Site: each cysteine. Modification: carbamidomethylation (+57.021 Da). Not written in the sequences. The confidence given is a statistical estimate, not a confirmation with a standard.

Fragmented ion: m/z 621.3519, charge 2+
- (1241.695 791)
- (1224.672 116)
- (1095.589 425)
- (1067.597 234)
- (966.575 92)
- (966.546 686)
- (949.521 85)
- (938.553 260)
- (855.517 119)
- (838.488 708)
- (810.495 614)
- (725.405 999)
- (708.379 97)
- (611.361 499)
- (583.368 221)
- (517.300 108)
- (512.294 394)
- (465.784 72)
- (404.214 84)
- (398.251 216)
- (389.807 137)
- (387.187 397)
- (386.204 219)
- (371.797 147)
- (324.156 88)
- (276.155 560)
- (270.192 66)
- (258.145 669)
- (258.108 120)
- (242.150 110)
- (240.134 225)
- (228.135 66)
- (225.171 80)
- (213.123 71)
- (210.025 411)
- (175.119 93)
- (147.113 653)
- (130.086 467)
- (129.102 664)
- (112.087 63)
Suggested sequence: RLQNVNLQEK (prob. 0.99)
Modifications: none
Calculated monoisotopic mass: 1240.6888 Da
Precursor error: +0.4 ppm
Explained intensity: 86%
Stretches of unproven order: R1-L2
Assigned peaks: {"imm. R-NH3": 112.087, "y1-H2O": 129.102, "y1-NH3": 130.086, "y1": 147.113, "internal NL": 228.135, "internal LQ": 242.150, "internal QE": 258.108, "y2-H2O": 258.145, "b2": 270.192, "y2": 276.155, "y3-H2O": 386.204, "y3-NH3": 387.187, "b3": 398.251, "y3": 404.214, "b4": 512.294, "y4": 517.300, "a5": 583.368, "b5": 611.361, "b6-NH3": 708.379, "b6": 725.405, "a7": 810.495, "b7": 838.488, "a8": 938.553, "b8-NH3": 949.521, "b8": 966.546, "a9": 1067.597, "b9": 1095.589, "parent": 1241.695}

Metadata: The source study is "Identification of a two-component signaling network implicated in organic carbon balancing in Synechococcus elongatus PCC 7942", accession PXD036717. Sample species: Synechococcus elongatus PCC 7942 = FACHB-805. Sample details: strain: PCC 7942; material: cells; genotype: sucrose export strain (CscB-SPS); extract: streptavidin-enriched biotinylated proteins; comparison: RpaA-APEX2 bait versus parent strain without fusion. The protease here was trypsin. Analysis was carried out on Q Exactive. Note that fragments of known charge are reported as if singly charged.